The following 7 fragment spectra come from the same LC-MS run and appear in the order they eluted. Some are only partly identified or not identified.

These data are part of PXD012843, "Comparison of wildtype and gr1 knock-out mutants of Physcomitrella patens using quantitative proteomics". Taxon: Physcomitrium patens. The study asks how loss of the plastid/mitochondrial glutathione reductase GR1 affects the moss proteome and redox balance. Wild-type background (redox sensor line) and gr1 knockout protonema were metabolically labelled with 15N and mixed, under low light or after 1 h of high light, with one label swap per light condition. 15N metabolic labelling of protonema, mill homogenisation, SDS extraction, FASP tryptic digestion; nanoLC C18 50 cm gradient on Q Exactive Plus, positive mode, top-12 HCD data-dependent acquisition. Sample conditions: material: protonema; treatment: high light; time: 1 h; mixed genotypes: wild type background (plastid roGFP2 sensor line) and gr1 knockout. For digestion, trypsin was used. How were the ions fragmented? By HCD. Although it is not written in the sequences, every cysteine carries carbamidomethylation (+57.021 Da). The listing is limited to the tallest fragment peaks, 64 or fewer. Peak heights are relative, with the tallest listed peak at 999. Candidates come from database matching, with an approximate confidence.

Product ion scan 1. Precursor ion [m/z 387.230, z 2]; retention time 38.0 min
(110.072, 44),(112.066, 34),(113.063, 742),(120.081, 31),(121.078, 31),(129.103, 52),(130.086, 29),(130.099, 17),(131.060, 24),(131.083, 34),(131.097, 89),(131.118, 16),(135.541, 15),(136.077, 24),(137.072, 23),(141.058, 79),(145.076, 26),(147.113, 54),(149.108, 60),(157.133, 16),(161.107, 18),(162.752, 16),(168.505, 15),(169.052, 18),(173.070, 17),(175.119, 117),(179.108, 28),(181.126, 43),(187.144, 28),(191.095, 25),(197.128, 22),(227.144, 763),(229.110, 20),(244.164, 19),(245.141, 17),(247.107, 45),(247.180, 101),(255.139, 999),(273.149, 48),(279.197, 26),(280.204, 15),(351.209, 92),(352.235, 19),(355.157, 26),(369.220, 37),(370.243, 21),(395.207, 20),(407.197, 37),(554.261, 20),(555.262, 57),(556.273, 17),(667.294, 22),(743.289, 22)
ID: none found

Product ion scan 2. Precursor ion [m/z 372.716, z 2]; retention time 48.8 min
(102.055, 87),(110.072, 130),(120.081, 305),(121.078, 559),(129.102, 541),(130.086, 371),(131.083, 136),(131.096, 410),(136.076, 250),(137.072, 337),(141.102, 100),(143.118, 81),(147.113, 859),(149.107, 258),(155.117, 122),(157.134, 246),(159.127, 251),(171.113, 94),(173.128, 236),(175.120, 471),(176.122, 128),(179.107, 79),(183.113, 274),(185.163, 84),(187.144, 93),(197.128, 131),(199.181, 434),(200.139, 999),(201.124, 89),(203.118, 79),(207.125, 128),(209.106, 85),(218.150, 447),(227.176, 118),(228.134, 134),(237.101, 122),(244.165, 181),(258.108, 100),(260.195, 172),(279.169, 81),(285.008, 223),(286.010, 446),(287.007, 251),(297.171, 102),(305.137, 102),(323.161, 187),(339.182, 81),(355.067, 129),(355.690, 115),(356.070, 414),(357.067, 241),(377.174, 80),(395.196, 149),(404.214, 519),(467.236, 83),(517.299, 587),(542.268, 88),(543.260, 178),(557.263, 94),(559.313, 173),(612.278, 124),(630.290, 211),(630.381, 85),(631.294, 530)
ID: NLIGEAK, probability 85%
Assignments:
147.113 y1
218.150 y2
404.214 y4
517.299 y5
630.381 y6
228.134 b2
129.102 y1-H2O
130.086 y1-NH3
201.124 y2-NH3
200.139 a2
258.108 int(GEA)
102.055 immonium E

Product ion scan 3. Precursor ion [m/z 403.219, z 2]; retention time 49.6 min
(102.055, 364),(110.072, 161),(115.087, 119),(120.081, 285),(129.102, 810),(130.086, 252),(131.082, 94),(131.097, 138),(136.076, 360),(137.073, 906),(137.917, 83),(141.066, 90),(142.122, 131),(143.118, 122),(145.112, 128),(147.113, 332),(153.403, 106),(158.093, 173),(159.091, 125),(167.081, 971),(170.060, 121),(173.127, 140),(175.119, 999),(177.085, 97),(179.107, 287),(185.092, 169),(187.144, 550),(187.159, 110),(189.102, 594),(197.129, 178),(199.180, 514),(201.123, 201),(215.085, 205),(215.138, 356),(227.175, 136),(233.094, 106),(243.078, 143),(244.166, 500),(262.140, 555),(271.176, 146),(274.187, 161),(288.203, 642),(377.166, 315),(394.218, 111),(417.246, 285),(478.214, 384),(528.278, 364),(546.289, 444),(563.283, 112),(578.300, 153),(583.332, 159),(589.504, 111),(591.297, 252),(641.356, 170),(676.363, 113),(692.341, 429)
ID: no peptide assigned

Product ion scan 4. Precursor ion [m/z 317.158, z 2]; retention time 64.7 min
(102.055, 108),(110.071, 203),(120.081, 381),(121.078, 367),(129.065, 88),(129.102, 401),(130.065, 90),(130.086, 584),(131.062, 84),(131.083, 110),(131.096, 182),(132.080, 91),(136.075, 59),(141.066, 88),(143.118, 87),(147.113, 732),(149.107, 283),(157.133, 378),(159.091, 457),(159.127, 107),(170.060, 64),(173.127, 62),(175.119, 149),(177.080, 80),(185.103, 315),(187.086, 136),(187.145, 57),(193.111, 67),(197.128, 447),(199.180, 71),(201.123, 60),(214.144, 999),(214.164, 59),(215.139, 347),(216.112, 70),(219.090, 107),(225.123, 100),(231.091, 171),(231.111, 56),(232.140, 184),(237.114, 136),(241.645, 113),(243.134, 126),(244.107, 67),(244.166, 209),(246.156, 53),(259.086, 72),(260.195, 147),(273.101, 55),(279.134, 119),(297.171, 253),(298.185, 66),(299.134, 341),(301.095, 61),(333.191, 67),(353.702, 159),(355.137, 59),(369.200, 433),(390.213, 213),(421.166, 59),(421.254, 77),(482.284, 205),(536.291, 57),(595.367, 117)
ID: none found

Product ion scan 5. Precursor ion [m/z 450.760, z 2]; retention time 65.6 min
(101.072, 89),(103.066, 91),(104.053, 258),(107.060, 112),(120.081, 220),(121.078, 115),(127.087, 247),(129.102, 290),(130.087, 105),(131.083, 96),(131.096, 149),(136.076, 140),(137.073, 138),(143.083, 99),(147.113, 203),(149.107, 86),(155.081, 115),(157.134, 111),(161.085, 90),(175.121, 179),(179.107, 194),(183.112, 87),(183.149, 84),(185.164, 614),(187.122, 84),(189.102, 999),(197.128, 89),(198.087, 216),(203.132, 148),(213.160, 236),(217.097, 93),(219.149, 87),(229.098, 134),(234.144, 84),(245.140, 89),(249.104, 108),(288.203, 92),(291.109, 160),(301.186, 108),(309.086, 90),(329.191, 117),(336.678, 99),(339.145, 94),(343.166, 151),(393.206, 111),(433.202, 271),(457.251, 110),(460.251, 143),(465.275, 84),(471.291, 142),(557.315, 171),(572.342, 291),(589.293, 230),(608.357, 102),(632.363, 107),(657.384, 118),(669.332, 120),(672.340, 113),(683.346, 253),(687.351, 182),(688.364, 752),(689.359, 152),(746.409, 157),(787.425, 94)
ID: IVVEEGVR, probability 90%
Assignments:
175.121 y1
460.251 y4
589.293 y5
688.364 y6
787.425 y7
213.160 b2
185.164 a2

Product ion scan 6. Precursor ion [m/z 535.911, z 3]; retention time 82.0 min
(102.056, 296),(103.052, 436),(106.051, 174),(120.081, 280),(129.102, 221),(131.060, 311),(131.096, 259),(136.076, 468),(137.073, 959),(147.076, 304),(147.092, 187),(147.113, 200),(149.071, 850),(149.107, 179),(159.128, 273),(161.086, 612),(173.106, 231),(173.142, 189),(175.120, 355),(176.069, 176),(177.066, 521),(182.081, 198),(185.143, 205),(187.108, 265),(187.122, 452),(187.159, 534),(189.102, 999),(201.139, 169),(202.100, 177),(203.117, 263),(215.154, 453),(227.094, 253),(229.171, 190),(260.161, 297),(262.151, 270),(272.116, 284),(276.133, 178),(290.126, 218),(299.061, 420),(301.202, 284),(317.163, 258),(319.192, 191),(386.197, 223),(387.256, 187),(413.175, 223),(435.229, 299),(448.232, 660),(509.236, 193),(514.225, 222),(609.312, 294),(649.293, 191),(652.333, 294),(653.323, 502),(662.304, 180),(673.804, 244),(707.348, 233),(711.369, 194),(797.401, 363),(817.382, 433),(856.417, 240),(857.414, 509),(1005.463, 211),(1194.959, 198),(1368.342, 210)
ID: unidentified

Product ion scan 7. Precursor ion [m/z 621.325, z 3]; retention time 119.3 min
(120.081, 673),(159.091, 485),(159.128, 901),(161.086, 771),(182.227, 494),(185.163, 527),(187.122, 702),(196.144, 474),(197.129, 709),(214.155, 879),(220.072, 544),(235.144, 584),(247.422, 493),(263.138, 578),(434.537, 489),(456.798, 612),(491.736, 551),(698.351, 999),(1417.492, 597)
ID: not identified